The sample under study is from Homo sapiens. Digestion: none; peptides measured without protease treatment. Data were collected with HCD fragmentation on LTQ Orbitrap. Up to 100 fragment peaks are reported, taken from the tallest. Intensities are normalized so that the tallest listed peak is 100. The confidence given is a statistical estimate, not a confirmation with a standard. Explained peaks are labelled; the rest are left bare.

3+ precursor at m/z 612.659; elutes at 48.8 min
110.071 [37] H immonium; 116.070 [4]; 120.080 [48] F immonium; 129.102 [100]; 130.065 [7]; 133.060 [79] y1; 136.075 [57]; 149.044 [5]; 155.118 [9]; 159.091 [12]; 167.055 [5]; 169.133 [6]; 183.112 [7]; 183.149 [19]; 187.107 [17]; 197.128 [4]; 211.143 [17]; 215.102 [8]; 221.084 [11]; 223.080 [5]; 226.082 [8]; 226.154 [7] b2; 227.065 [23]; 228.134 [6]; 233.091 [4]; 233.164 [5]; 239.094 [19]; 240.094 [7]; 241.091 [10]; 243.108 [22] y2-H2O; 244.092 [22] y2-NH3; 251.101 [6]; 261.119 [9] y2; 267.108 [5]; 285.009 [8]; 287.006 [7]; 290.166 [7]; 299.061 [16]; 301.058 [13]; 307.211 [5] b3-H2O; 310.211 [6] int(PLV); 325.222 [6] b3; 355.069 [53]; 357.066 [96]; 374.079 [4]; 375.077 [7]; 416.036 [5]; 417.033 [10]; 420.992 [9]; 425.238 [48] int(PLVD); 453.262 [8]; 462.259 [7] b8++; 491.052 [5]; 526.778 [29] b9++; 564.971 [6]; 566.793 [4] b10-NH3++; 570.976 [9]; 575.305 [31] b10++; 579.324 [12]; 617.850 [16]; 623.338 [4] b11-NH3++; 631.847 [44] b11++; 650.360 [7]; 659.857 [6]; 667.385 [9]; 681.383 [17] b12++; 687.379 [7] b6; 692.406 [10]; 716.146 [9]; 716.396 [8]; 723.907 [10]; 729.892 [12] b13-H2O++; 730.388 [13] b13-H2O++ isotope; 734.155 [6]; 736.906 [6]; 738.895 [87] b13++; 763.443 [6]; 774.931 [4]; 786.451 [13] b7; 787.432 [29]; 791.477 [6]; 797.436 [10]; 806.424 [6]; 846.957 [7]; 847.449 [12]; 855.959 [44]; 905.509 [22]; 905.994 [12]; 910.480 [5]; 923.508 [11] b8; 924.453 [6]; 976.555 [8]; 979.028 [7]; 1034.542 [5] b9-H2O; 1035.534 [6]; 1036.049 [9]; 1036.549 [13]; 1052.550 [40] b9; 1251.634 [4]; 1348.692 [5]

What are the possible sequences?
KPVNTFVHEPLVDVQN
Probability: 99%

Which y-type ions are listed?
y1 and y2.

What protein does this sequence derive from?
Ribonuclease pancreatic (RNASE1, P07998), residues 69 to 84.

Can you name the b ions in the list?
b2, b3, b6, b7, b8, b9, b10, b11, b12 and b13.